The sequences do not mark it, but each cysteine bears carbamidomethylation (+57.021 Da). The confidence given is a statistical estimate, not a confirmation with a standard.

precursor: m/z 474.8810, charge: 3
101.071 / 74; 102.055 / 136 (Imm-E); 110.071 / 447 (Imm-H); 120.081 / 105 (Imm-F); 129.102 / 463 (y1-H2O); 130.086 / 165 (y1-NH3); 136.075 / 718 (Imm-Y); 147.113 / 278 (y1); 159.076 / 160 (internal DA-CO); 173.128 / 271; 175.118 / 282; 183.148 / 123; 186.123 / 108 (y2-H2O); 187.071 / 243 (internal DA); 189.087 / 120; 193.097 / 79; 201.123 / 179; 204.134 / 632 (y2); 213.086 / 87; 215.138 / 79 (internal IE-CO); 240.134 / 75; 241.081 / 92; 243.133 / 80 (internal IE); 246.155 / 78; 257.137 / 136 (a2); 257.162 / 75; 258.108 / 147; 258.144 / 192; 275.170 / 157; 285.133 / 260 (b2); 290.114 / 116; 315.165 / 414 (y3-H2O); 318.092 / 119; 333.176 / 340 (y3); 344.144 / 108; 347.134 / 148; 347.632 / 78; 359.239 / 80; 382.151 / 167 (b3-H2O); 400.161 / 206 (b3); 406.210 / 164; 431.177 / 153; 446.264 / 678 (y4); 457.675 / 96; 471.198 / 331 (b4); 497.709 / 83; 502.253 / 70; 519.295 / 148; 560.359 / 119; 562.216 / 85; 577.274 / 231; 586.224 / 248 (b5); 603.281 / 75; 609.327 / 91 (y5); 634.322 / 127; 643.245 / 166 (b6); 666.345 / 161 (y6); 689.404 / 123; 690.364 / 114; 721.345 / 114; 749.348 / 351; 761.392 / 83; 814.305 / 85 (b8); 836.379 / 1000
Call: HFDADGNGYIEGK
Chance of being right: 0.99
PTMs: none; Monoisotopic mass: 1421.6212 Da; Mass error: +0.0 ppm; Share of listed intensity explained: 54%; Bonds covered: 11 of 12; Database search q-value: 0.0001; Protein's organism: Mus musculus; Precursor neutral mass: 1421.621 Da; Residues whose order the peaks leave open: H1-F2

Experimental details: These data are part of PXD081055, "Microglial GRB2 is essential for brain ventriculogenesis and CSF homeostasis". Sample from Mus musculus. Whole brain lysed in RIPA, reduced, alkylated, chloroform/methanol precipitated, LysC/trypsin digested, C18 desalted; nanoLC (nanoACQUITY C18, 180 min gradient) on Q Exactive Plus, data-dependent top-20 HCD, label-free quantification. Conditions of this sample: material: whole brain; genotype: wild type (Grb2 fl/fl control). Peptides were generated by digestion with trypsin. Mass spectrometer Q Exactive Plus, fragmentation HCD.